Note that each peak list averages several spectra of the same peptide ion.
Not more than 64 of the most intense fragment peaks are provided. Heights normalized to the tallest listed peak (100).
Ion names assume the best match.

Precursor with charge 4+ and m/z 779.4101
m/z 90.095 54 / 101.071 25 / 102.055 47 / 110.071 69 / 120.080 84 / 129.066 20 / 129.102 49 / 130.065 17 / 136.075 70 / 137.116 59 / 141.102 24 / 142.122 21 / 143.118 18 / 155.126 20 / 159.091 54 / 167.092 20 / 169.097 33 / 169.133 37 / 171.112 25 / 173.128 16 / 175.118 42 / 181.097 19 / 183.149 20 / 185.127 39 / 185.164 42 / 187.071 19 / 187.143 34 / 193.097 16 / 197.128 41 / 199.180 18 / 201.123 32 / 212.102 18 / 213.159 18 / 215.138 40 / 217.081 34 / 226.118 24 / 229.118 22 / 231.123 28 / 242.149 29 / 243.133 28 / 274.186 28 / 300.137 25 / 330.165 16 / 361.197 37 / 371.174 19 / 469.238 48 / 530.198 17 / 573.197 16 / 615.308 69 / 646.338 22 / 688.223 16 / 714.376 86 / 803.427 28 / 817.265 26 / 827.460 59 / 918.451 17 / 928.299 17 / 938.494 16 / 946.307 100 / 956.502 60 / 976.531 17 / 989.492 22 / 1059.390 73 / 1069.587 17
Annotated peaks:
imm. Q 101.071
imm. E 102.055
imm. H 110.071
imm. Y 136.075
y_1+ 185.127
a_2+ 185.164
b_2+ 213.159
y_2+ 242.149
Likeliest peptide: LVDAVVNAVEHYNEIK[Label:13C(6)15N(2)]PQLLTTGGTSDGR[Label:13C(6)15N(4)]
Confidence: 60%

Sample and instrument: Taxon: Escherichia coli. The technique used to fragment the peptides was HCD.